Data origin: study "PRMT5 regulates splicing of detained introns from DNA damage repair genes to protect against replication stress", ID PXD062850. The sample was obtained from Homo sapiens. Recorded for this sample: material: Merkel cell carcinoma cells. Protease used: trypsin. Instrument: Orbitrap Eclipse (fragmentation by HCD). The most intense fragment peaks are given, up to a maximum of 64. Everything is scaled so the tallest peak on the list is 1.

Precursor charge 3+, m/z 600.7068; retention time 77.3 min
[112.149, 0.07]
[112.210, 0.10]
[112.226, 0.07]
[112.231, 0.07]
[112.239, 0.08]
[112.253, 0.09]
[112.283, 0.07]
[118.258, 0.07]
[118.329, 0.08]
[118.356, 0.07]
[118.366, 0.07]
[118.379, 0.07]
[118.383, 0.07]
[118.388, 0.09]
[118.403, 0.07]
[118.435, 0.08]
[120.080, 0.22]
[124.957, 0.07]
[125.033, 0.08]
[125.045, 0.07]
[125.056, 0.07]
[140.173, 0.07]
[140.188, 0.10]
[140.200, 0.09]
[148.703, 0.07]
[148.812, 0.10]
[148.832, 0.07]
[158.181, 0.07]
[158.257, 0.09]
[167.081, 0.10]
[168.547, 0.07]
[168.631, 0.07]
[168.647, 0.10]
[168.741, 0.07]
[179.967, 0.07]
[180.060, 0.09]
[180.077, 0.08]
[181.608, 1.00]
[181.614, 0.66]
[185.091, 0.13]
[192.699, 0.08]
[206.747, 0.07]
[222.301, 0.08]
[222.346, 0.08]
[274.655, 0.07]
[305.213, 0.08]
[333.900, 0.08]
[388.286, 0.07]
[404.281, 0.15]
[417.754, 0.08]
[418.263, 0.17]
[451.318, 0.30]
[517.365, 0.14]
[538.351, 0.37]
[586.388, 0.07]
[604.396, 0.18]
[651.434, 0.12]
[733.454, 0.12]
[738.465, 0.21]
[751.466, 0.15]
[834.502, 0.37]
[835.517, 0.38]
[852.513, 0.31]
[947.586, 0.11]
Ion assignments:
451.318 y1
538.351 y2
651.434 y3
738.465 y4
835.517 y5
418.263 y5(2+)
404.281 b1
517.365 b2
604.396 b3
751.466 b4
852.513 b5
586.388 b3-18
733.454 b4-18
834.502 b5-18
947.586 b6-18
120.080 immonium F
305.213 cleaved tag
Plausible peptides:
* (+304.21)-VLSFTIPSLSK(+304.21) [99%]
Calculated mass: 1799.1054 Da | Backbone bonds with an ion: 10 of 10 | Observed mass: 1799.099 Da | Residues whose order the peaks leave open: none